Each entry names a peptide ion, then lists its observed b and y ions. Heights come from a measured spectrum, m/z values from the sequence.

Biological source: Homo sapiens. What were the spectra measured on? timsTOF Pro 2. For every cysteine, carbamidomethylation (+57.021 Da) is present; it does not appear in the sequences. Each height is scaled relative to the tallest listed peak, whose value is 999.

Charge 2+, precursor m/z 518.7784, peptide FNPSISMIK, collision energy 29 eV
260.1969 ... 240 (y2)
262.1186 ... 250 (b2)
391.2374 ... 104 (y3)
478.2694 ... 151 (y4)
591.3535 ... 297 (y5)
678.3855 ... 679 (y6)
775.4382 ... 999 (y7)
889.4811 ... 245 (y8)

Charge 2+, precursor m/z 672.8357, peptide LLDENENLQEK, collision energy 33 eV
227.1754 ... 631 (b2)
342.2024 ... 561 (b3)
404.2140 ... 491 (y3)
471.2449 ... 614 (b4)
517.2980 ... 639 (y4)
585.2878 ... 570 (b5)
631.3409 ... 614 (y5)
714.3304 ... 526 (b6)
760.3835 ... 517 (y6)
828.3734 ... 394 (b7)
874.4265 ... 535 (y7)
941.4575 ... 386 (b8)
1003.4691 ... 648 (y8)
1069.5160 ... 202 (b9)
1118.4960 ... 999 (y9)
1231.5801 ... 412 (y10)

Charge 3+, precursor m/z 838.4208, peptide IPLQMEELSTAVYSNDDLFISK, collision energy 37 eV
234.1448 ... 844 (y2)
347.2289 ... 927 (y3)
494.2973 ... 999 (y4)
583.3272 ... 587 (b5)
601.2904 ... 587 (y10^2+)
650.8246 ... 484 (y11^2+)
712.3698 ... 433 (b6)
722.4083 ... 474 (y6)
736.8670 ... 443 (y13^2+)
837.4352 ... 258 (y7)
841.4124 ... 433 (b7)
951.4782 ... 227 (y8)
954.4965 ... 484 (b8)
1038.5103 ... 649 (y9)
1041.5286 ... 278 (b9)
1142.5762 ... 206 (b10)
1152.0592 ... 113 (y20^2+)
1201.5735 ... 433 (y10)
1213.6133 ... 608 (b11)
1300.6420 ... 144 (y11)
1312.6818 ... 618 (b12)
1371.6791 ... 422 (y12)
1475.7450 ... 484 (b13)

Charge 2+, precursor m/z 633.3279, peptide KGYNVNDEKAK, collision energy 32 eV
218.1499 ... 61 (y2)
346.2449 ... 254 (y3)
349.1870 ... 497 (b3)
475.2875 ... 298 (y4)
562.2984 ... 364 (b5)
590.3144 ... 320 (y5)
676.3413 ... 558 (b6)
704.3574 ... 331 (y6)
791.3682 ... 475 (b7)
803.4258 ... 475 (y7)
917.4687 ... 270 (y8)
920.4108 ... 999 (b8)
1048.5059 ... 342 (b9)
1080.5320 ... 149 (y9)
1119.5430 ... 121 (b10)
1137.5535 ... 287 (y10)

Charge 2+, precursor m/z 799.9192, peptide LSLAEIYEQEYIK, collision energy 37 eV
201.1234 ... 303 (b2)
314.2074 ... 480 (b3)
385.2445 ... 480 (b4)
423.2602 ... 272 (y3)
514.2871 ... 822 (b5)
552.3028 ... 303 (y4)
627.3712 ... 291 (b6)
680.3614 ... 512 (y5)
790.4345 ... 209 (b7)
809.4039 ... 171 (y6)
919.4771 ... 348 (b8)
972.4673 ... 999 (y7)
1047.5356 ... 360 (b9)
1085.5514 ... 291 (y8)
1176.5782 ... 392 (b10)
1214.5940 ... 398 (y9)
1285.6311 ... 417 (y10)

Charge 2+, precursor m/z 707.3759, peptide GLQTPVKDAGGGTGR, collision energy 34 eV
299.1714 ... 588 (b3)
400.2191 ... 646 (b4)
504.2525 ... 302 (y6)
575.2896 ... 915 (y7)
596.3402 ... 537 (b6)
690.3165 ... 999 (y8)
724.4352 ... 101 (b7)
818.4115 ... 714 (y9)
839.4622 ... 369 (b8)
910.4993 ... 344 (b9)
917.4799 ... 210 (y10)
1014.5327 ... 546 (y11)
1024.5422 ... 495 (b11)
1115.5803 ... 479 (y12)

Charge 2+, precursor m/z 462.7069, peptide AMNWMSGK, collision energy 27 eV
291.1663 ... 194 (y3)
317.1278 ... 70 (b3)
422.2068 ... 349 (y4)
503.2071 ... 79 (b4)
608.2861 ... 450 (y5)
721.2796 ... 35 (b6)
722.3290 ... 999 (y6)
778.3011 ... 56 (b7)
853.3695 ... 188 (y7)

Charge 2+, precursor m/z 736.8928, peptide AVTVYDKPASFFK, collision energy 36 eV
272.1605 ... 692 (b3)
294.1812 ... 143 (y2)
371.2289 ... 182 (b4)
441.2496 ... 147 (y3)
528.2817 ... 234 (y4)
534.2922 ... 138 (b5)
649.3192 ... 156 (b6)
696.3715 ... 999 (y6)
777.4141 ... 43 (b7)
824.4665 ... 311 (y7)
939.4935 ... 307 (y8)
945.5040 ... 182 (b9)
1032.5360 ... 203 (b10)
1102.5568 ... 597 (y9)
1179.6045 ... 199 (b11)
1201.6252 ... 112 (y10)
1302.6729 ... 212 (y11)
1326.6729 ... 43 (b12)
1401.7413 ... 138 (y12)

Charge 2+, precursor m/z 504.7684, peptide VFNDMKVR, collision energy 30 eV
274.1874 ... 78 (y2)
402.2823 ... 170 (y3)
476.2140 ... 56 (b4)
533.3228 ... 538 (y4)
607.2545 ... 60 (b5)
648.3497 ... 272 (y5)
735.3494 ... 86 (b6)
762.3927 ... 999 (y6)
834.4178 ... 54 (b7)
909.4611 ... 353 (y7)

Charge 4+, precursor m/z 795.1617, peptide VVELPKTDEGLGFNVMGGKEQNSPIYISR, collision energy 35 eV
199.1441 ... 486 (b2)
262.1510 ... 278 (y2)
374.7213 ... 534 (y6^2+)
418.2372 ... 798 (y7^2+)
441.2708 ... 229 (b4)
534.7822 ... 451 (b10^2+)
538.2984 ... 284 (y4)
538.3235 ... 825 (b5)
591.3243 ... 583 (b11^2+)
619.8350 ... 472 (b12^2+)
651.3824 ... 465 (y5)
667.8568 ... 361 (y11^2+)
693.3692 ... 694 (b13^2+)
696.3675 ... 375 (y12^2+)
724.8782 ... 562 (y13^2+)
748.4352 ... 319 (y6)
750.3907 ... 381 (b14^2+)
790.3985 ... 846 (y14^2+)
799.9249 ... 999 (b15^2+)
835.4672 ... 541 (y7)
839.9327 ... 680 (y15^2+)
865.4451 ... 513 (b16^2+)
882.4931 ... 187 (b8)
893.9558 ... 451 (b17^2+)
896.9542 ... 444 (y16^2+)
949.5101 ... 340 (y8)
970.4883 ... 437 (y17^2+)
998.9991 ... 180 (y18^2+)
1011.5357 ... 451 (b9)
1055.5411 ... 166 (y19^2+)
1068.5571 ... 777 (b10)
1077.5687 ... 486 (y9)
1084.0519 ... 506 (y20^2+)
1148.5731 ... 326 (y21^2+)
1181.6412 ... 264 (b11)
1215.6022 ... 465 (b23^2+)
1238.6627 ... 305 (b12)
1256.6105 ... 451 (y23^2+)
1448.7493 ... 257 (y13)
1499.7740 ... 326 (b14)

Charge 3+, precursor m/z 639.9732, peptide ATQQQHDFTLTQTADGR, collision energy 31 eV
301.1506 ... 248 (b3)
324.1590 ... 244 (y6^2+)
347.1674 ... 488 (y3)
374.6828 ... 353 (y7^2+)
405.1805 ... 282 (b7^2+)
418.2045 ... 462 (y4)
429.2092 ... 199 (b4)
478.7147 ... 199 (b8^2+)
519.2521 ... 743 (y5)
529.2385 ... 601 (b9^2+)
555.2829 ... 240 (y10^2+)
557.2678 ... 184 (b5)
585.7805 ... 229 (b10^2+)
636.3044 ... 282 (b11^2+)
647.3107 ... 856 (y6)
681.3259 ... 169 (y12^2+)
700.3337 ... 312 (b12^2+)
745.3552 ... 139 (y13^2+)
748.3584 ... 999 (y7)
750.8575 ... 218 (b13^2+)
809.3536 ... 274 (b7)
809.3844 ... 184 (y14^2+)
843.8895 ... 285 (b15^2+)
861.4424 ... 443 (y8)
872.4003 ... 285 (b16^2+)
873.4137 ... 533 (y15^2+)
956.4221 ... 101 (b8)
962.4902 ... 150 (y9)
1057.4697 ... 237 (b9)
1109.5586 ... 188 (y10)
1170.5538 ... 176 (b10)
1271.6014 ... 203 (b11)

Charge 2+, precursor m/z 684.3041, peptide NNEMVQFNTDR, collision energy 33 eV
358.1357 ... 517 (b3)
489.1762 ... 500 (b4)
505.2365 ... 648 (y4)
588.2446 ... 237 (b5)
652.3049 ... 96 (y5)
716.3032 ... 333 (b6)
780.3635 ... 464 (y6)
863.3716 ... 438 (b7)
879.4319 ... 999 (y7)
1010.4724 ... 648 (y8)
1139.5150 ... 237 (y9)

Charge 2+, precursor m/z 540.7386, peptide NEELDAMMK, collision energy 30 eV
244.0928 ... 294 (b2)
278.1533 ... 285 (y2)
373.1354 ... 320 (b3)
409.1938 ... 640 (y3)
480.2309 ... 519 (y4)
595.2578 ... 848 (y5)
601.2464 ... 160 (b5)
672.2835 ... 238 (b6)
708.3419 ... 999 (y6)
803.3240 ... 138 (b7)
837.3845 ... 852 (y7)
966.4271 ... 415 (y8)